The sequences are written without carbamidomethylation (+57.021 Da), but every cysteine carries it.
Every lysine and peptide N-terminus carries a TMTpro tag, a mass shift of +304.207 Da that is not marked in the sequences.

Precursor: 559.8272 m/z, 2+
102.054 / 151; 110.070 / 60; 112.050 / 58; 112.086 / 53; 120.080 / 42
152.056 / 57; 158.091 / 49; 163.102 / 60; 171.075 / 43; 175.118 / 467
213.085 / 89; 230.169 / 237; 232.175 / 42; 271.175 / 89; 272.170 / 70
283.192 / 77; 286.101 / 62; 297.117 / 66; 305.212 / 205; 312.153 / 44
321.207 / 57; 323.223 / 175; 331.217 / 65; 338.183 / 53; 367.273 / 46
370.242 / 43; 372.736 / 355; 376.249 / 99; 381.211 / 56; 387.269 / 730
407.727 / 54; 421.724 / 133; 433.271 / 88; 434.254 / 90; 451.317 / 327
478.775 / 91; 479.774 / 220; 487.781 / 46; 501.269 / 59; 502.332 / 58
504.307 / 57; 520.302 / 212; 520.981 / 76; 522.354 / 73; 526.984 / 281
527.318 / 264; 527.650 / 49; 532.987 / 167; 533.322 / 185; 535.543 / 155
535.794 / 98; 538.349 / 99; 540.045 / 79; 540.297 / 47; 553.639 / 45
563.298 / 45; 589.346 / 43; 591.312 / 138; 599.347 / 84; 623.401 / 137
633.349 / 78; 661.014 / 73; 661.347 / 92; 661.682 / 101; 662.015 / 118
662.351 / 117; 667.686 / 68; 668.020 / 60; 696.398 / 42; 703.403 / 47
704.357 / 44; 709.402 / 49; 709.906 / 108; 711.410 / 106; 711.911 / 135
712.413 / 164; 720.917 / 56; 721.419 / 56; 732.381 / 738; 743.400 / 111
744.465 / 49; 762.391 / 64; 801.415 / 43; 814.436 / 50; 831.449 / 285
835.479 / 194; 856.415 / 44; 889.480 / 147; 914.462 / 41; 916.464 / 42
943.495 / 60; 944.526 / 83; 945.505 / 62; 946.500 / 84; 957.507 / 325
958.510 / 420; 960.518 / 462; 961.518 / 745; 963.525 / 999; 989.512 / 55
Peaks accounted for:
  175.118 y1 +R
  387.269 y3 +VL
  599.347 y5 +PD
  743.400 y7 +GS
  376.249 b1 +A
  433.271 b2 +G
  520.302 b3 +S
  732.381 b5 +PD
  831.449 b6 +V
  944.526 b7 +L
  158.091 y1-NH3
  271.175 y2-NH3
  370.242 y3-NH3
  312.153 PDV internal
  112.086 imm(R-NH3)
  305.212 whole tag
Match: AGSPDVLR
ID confidence: fairly high
Other contenders: none
Modified residues: only the fixed ones
Formula: C42[13C]7H84N12[15N]2O15
Theoretical neutral mass: 1117.6416 Da
Error: -1.6 ppm
Cleavages seen: 6 of 7
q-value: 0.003
Measured neutral mass: 1117.640 Da

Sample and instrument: Sample conditions: fraction: 1. The protease used was trypsin. The data were collected using HCD fragmentation.